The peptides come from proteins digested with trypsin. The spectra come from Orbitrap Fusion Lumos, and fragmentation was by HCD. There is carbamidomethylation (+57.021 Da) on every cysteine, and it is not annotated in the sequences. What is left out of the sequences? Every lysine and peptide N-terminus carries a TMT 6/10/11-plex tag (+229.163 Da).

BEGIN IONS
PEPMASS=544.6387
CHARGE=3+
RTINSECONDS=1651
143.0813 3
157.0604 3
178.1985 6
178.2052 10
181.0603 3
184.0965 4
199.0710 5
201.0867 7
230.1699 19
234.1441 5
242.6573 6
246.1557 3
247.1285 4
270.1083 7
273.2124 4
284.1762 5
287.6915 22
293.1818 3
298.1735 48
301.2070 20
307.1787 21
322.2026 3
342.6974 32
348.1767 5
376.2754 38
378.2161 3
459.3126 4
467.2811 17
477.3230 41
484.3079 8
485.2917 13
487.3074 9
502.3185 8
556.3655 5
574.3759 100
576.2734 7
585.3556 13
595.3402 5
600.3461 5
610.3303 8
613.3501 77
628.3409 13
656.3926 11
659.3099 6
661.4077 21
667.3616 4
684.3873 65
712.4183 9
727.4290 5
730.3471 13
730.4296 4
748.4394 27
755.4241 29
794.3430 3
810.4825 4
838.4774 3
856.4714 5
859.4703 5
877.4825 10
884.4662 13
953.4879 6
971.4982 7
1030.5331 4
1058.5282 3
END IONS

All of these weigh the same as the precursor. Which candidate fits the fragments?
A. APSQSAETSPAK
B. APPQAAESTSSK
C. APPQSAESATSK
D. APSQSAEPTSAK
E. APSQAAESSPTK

The answer is E.

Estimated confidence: 99%
Identified fragments: internal AA 143.0813; internal AE 201.0867; intact tag 230.1699; a1 273.2124; y3(2+) 287.6915; b1 301.2070; y4-H2O(2+) 322.2026; y1 376.2754; y2-H2O 459.3126; b3-H2O 467.2811; y2 477.3230; b3 485.2917; y3-H2O 556.3655; y3 574.3759; a4 585.3556; b4-H2O 595.3402; b4 613.3501; a5 656.3926; y4 661.4077; b5-NH3 667.3616; b5 684.3873; a6 727.4290; y5-H2O 730.4296; y5 748.4394; b6 755.4241; a7 856.4714; y6-H2O 859.4703; y6 877.4825; b7 884.4662; b8-H2O 953.4879; b8 971.4982; a9 1030.5331; b9 1058.5282